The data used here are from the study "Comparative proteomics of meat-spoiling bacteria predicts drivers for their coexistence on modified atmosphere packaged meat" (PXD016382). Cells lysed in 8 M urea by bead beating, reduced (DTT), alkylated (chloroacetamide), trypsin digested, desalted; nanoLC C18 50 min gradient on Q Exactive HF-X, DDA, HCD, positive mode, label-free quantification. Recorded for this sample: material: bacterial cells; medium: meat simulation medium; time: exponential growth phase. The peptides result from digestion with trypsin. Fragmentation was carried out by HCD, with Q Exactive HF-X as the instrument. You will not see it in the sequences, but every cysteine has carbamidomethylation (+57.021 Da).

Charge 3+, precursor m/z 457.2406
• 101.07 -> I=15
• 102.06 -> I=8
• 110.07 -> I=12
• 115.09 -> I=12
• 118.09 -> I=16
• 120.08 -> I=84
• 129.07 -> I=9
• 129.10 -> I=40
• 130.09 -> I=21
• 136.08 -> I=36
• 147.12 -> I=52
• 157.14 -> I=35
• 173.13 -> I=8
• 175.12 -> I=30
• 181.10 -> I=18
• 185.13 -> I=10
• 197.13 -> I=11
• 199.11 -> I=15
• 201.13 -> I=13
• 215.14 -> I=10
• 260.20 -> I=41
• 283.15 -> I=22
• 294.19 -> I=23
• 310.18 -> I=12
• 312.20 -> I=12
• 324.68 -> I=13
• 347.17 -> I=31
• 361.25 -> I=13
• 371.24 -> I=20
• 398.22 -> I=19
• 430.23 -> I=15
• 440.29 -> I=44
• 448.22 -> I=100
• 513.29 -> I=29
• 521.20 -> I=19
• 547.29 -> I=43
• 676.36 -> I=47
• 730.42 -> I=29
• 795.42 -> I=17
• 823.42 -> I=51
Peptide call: AIRGDYFVTGDR
Certainty: probable
Mods: none | Molecular formula: C60H92N18O19 | Monoisotopic mass: 1368.6786 Da | Error: +15.6 ppm
Peak labels: {"175.12": "y1", "347.17": "y3", "448.22": "y4", "547.29": "y5", "185.13": "b2", "513.29": "b5", "676.36": "b6", "823.42": "b7", "157.14": "a2", "795.42": "a7", "120.08": "immonium F", "136.08": "immonium Y"}